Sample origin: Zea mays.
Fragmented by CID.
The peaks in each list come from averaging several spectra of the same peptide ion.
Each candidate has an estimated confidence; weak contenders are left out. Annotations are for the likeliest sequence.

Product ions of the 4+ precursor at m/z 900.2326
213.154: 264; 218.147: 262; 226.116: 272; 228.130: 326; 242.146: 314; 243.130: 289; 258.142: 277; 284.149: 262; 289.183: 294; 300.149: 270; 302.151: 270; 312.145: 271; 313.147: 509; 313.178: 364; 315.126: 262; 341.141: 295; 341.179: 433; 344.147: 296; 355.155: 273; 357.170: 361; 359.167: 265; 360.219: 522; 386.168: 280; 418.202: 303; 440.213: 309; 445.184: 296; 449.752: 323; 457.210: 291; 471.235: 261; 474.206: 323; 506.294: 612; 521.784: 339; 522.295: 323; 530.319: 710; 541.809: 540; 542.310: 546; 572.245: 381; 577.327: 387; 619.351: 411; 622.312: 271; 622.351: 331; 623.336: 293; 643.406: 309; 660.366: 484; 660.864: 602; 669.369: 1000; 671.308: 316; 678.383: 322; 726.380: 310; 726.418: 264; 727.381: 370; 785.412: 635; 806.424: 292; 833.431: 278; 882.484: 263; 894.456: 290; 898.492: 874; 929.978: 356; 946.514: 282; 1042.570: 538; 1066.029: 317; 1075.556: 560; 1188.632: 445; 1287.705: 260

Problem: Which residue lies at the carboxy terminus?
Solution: It is lysine (K).

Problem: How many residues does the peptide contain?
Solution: A total of 35 residues.

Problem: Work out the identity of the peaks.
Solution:
218.147  y(2)
289.183  y(3)
360.219  y(4)
530.319  y(6)
643.406  y(7)
946.514  y(10)
1075.556  y(11)
1188.632  y(12)
1287.705  y(13)
929.978  y(18)^2
341.179  b(3)
622.351  b(6)
785.412  b(7)
898.492  b(8)
449.752  b(8)^2
506.294  b(9)^2
541.809  b(10)^2
577.327  b(11)^2
678.383  b(13)^2
619.351  b(12)-NH3^2
669.369  b(13)-H2O^2
726.418  b(14)-NH3^2
313.178  a(3)
213.154  internal VI
226.116  internal PQ
242.146  internal GLA
243.130  internal IE
313.147  internal PQS
341.141  internal DPQ
359.167  internal C(cam)VV
440.213  internal VDPQ
445.184  internal IEDS
572.245  internal PQSC(cam)V
671.308  internal PQSC(cam)VV
542.310  b(10)^2 M+1

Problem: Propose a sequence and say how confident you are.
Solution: KPDPAIYILAATTLGVDPQSC(cam)VVIEDSTIGLAAAK
Match confidence: confident
Next best: none

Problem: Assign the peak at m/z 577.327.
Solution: Peak m/z 577.327 -> b(11)^2: the first 11 residues (KPDPAIYILAA), charge 2+.

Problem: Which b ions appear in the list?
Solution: b3, b6, b7, b8, b9, b10, b11 and b13.

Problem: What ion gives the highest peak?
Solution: The signal at m/z 669.369 corresponds to b(13)-H2O^2, namely the first 13 residues (KPDPAIYILAATT), charge 2+ after loss of water.